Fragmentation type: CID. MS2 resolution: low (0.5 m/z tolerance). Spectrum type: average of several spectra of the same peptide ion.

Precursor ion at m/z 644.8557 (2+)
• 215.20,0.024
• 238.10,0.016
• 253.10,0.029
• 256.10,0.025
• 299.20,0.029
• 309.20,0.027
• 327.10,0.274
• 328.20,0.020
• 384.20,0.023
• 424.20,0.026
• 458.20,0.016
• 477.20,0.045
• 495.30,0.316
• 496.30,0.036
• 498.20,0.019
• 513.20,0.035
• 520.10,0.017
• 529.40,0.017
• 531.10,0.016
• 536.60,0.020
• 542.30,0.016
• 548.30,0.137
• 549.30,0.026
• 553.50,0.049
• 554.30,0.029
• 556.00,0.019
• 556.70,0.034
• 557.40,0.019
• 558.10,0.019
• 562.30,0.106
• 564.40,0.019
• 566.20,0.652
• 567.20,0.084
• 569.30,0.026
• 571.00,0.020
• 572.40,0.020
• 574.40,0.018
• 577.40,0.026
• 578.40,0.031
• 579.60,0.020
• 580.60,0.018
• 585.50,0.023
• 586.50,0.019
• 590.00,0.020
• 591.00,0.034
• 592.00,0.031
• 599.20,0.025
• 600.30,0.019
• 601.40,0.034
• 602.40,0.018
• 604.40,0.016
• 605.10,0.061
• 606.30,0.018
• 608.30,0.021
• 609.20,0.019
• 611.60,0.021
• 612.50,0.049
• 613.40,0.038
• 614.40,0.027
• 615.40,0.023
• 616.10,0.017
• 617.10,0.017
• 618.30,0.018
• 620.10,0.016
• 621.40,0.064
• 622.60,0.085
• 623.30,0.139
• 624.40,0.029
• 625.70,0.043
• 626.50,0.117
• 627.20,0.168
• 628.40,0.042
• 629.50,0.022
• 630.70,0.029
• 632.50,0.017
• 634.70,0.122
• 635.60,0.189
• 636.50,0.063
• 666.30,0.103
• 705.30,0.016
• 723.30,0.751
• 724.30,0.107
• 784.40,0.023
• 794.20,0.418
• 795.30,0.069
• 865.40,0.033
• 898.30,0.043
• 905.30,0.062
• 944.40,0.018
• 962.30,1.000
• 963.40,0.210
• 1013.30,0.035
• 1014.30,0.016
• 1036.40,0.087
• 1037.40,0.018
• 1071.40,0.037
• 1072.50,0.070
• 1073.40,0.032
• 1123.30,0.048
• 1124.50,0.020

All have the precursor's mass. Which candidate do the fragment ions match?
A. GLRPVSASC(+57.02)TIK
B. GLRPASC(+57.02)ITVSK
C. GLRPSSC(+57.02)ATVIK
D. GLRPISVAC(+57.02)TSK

Pick D, GLRPISVAC(+57.02)TSK.

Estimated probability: 0.99
Explained peaks: 299.20 [a3] | 309.20 [b3-H2O] | 327.10 [b3] | 424.20 [b4] | 495.30 [y4] | 496.30 [y4 13C] | 566.20 [y5] | 567.20 [y5 13C] | 635.60 [parent-H2O(2+)] | 723.30 [b7] | 724.30 [b7 13C] | 794.20 [b8] | 795.30 [b8 13C] | 865.40 [y8] | 962.30 [y9] | 963.40 [y9 13C]